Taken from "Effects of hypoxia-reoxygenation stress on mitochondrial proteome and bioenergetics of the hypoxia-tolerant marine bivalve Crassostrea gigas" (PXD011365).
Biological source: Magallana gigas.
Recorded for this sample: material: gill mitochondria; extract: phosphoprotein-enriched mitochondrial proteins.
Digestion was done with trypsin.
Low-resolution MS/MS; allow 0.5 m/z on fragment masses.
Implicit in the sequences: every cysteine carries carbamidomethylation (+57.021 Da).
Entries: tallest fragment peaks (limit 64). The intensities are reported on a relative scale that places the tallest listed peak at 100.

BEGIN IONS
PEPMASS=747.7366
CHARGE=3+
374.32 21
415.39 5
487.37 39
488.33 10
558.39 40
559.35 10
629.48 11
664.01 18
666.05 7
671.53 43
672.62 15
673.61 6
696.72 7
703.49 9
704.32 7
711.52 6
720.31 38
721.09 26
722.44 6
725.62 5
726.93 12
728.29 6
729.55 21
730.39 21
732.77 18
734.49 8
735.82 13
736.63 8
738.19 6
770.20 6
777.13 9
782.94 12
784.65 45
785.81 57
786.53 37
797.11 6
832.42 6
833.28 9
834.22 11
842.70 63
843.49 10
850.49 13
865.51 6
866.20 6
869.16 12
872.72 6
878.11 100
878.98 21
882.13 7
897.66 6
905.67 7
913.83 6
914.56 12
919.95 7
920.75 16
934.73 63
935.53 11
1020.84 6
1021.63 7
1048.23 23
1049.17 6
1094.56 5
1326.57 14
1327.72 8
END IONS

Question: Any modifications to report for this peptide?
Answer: No modifications to list.

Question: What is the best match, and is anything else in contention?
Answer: TVDVQCFPFYSILLALNIK
Probability: 0.99

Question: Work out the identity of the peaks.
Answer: 374.32 = y3+; 415.39 = b4+; 487.37 = y4+; 488.33 = y4+ isotope; 558.39 = y5+; 559.35 = y5+ isotope; 629.48 = b10++; 664.01 = b11-H2O++; 671.53 = y6+; 672.62 = y6+ isotope; 696.72 = y12++; 703.49 = b6+; 720.31 = b12-H2O++; 729.55 = b12++; 770.20 = y13++; 777.13 = b13-H2O++; 784.65 = y7+; 785.81 = b13++; 832.42 = b7-H2O+; 842.70 = b14++; 850.49 = b7+; 869.16 = b15-H2O++; 878.11 = b15++; 897.66 = y8+; 934.73 = b16++; 1048.23 = b18++; 1094.56 = b9+

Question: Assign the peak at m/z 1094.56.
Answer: m/z: 1094.56 | Ion: b9+ | Description: the first 9 residues (TVDVQCFPF), charge 1+

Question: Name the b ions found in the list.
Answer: b4, b6, b7, b9, b10, b12, b13, b14, b15, b16 and b18.